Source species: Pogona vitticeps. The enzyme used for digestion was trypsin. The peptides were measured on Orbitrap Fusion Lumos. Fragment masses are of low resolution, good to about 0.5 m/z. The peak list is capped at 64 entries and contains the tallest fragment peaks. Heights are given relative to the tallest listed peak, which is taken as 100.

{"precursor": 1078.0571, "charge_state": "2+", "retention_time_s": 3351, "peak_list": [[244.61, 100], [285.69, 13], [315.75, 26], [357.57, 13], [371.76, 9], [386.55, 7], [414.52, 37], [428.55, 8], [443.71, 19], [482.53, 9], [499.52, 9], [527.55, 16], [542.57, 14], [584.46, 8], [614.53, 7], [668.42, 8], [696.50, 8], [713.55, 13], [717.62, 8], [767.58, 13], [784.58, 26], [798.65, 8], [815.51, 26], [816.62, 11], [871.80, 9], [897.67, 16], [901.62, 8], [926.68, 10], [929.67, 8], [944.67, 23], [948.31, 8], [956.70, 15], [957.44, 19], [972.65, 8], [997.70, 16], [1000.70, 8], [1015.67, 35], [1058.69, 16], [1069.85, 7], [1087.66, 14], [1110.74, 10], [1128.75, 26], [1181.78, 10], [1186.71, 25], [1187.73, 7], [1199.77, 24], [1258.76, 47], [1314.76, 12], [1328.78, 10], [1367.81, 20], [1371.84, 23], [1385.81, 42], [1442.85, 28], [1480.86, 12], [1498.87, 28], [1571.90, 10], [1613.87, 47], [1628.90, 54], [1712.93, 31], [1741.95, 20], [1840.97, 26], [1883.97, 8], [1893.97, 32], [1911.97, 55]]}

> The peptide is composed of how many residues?
The peptide is 20 residues long.

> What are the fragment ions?
- 542.57: y_5
- 1058.69: y_9
- 1258.76: y_11
- 1371.84: y_12
- 1442.85: y_13
- 1571.90: y_14
- 1628.90: y_15
- 1741.95: y_16
- 871.80: y_16^2
- 527.55: b_5
- 584.46: b_6
- 713.55: b_7
- 784.58: b_8
- 897.67: b_9
- 1385.81: b_13
- 1498.87: b_14
- 1613.87: b_15
- 1712.93: b_16
- 1840.97: b_17
- 1911.97: b_18
- 956.70: b_18^2
- 696.50: b_7-NH3
- 767.58: b_8-NH3
- 1367.81: b_13-H2O
- 1480.86: b_14-H2O
- 1883.97: a_18

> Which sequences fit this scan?
- AVNELGEAIAEC(cam)KLDVKAPQ: near certain

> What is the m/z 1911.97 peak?
For m/z 1911.97, the assignment is b_18: the first 18 residues (AVNELGEAIAECKLDVKA), charge 1+.

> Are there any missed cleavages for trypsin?
2, namely after K13 and K17.